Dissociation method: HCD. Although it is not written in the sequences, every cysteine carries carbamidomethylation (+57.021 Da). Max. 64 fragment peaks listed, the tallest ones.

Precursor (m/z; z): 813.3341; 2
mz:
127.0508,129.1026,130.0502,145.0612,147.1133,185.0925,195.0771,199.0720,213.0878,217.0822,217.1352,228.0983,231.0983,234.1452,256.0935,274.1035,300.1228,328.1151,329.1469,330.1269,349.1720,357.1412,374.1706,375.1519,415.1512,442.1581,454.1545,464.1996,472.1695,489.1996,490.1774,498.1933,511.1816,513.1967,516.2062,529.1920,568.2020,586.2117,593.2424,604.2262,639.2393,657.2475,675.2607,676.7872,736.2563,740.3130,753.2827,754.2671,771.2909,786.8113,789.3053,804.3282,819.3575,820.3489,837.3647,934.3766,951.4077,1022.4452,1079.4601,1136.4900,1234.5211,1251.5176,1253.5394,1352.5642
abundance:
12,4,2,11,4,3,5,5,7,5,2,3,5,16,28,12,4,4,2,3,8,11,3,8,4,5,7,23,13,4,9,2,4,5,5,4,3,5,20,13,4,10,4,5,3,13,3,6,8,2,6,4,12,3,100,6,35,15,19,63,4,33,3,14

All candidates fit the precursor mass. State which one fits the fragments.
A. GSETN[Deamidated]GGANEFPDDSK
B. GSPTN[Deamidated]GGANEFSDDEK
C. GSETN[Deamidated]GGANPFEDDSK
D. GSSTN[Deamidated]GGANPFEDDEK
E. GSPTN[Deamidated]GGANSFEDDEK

Answer: C

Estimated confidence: firm, 99%
Fragment matches: b2-H2O = 127.0508, y1-H2O = 129.1026, b2 = 145.0612, y1 = 147.1133, int. SE-H2O = 199.0720, int. ET-H2O = 213.0878, int. SE = 217.0822, int. ET = 231.0983, y2 = 234.1452, b3-H2O = 256.0935, b3 = 274.1035, y3 = 349.1720, b4-H2O = 357.1412, int. PFE = 374.1706, b4 = 375.1519, y4 = 464.1996, b5-H2O = 472.1695, int. PFED = 489.1996, b5 = 490.1774, b6-H2O = 529.1920, b7-H2O = 586.2117, y5 = 593.2424, b7 = 604.2262, b8-H2O = 657.2475, b8 = 675.2607, y13^2+ = 676.7872, y6 = 740.3130, b9-H2O = 771.2909, b9 = 789.3053, prec-H2O^2+ = 804.3282, y7-H2O = 819.3575, y7 = 837.3647, y8-NH3 = 934.3766, y8 = 951.4077, y9 = 1022.4452, y10 = 1079.4601, y11 = 1136.4900, y12 = 1251.5176, y13 = 1352.5642